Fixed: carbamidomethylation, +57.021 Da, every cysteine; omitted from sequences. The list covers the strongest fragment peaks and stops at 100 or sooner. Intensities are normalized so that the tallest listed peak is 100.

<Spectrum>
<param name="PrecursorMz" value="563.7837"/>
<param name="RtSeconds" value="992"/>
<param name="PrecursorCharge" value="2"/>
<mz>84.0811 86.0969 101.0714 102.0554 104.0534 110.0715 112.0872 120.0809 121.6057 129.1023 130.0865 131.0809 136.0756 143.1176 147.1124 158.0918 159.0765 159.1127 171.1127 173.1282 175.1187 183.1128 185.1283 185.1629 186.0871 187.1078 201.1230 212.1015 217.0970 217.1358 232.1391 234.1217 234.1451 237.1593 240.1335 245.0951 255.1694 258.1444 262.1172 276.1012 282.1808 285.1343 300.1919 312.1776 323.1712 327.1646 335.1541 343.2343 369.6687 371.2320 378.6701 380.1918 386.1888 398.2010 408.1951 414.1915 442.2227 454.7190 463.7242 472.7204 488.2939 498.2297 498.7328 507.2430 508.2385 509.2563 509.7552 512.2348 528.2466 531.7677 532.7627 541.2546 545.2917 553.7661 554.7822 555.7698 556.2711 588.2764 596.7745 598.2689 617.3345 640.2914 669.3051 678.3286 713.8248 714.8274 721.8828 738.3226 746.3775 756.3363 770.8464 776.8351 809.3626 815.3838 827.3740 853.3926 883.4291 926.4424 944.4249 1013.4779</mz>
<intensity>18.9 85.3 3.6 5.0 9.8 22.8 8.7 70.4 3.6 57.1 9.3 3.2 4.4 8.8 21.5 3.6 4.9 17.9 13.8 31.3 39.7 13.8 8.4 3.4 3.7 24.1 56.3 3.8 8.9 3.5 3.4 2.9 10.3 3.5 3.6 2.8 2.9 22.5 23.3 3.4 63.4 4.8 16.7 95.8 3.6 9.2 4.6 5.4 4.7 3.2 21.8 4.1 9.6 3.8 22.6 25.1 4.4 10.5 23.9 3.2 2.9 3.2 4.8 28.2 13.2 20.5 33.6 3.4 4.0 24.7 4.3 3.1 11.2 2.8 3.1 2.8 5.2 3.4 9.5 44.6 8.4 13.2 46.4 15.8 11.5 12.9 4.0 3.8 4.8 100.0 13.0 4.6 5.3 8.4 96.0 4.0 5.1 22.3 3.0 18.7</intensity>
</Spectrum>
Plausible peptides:
  ISVASAGNDHR, confident, 99%
Elemental formula: C45H75N17O17; Calculated monoisotopic mass: 1125.5527 Da; Share of listed intensity explained: 63%; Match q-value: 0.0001; Observed mass: 1125.553 Da; Order not shown by the fragments: G7-D9
Explained peaks: y1 175.1187, y2 312.1776, y5 598.2689, y6 669.3051, y6(2+) 335.1541, y7 756.3363, y7(2+) 378.6701, y8 827.3740, y8(2+) 414.1915, y9 926.4424, y9(2+) 463.7242, y10 1013.4779, y10(2+) 507.2430, b2 201.1230, b3 300.1919, b4 371.2320, b9 815.3838, y1-17 158.0918, y7-18 738.3226, y7-18(2+) 369.6687, y8-18 809.3626, y9-18(2+) 454.7190, y10-18(2+) 498.2297, y10-17(2+) 498.7328, b2-18 183.1128, b3-18 282.1808, a2 173.1282, a4 343.2343, p-18(2+) 554.7822, internal-AS-28 131.0809, internal-VA-28 143.1176, internal-AS 159.0765, internal-SV-28 159.1127, internal-VA 171.1127, internal-SV 187.1078, internal-SVA-18 240.1335, internal-SVA 258.1444, imm. L/I 86.0969, imm. H 110.0715, imm. R-17 112.0872

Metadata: Proteins were cut into peptides with trypsin.